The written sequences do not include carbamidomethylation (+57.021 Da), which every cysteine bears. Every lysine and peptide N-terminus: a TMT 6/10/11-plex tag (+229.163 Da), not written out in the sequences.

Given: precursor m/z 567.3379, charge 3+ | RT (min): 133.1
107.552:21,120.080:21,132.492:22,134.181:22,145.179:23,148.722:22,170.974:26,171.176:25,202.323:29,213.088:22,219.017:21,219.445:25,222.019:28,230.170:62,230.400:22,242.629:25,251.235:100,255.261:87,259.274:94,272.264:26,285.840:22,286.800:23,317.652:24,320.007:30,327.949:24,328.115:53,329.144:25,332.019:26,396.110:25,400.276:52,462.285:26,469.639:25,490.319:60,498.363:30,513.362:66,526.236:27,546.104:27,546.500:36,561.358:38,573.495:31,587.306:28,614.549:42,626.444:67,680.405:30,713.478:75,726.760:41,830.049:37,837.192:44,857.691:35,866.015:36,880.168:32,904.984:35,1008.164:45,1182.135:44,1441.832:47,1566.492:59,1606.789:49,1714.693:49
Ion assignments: 230.170 -> cleaved tag | 400.276 -> b2 | 490.319 -> y2 | 513.362 -> b3 | 561.358 -> y3 | 626.444 -> b4 | 713.478 -> b5
Top candidate: AVLLSPDDVANK (0.99)
Mods: only the fixed ones; Theoretical neutral mass: 1698.9922 Da; Explained intensity: 19%; Protein: Ubiquitin carboxyl-terminal hydrolase 9/24 (MGAL_10B029378, A0A8B6BZS0); Location: 782-793; Protein's organism: Mytilus galloprovincialis; Stretches of unproven order: A1-V2, P6-V9, N11-K12

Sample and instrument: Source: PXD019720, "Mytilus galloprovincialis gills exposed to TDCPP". Source organism: Mytilus galloprovincialis. Protein digestion was performed with trypsin. Spectrometer: LTQ Orbitrap Elite.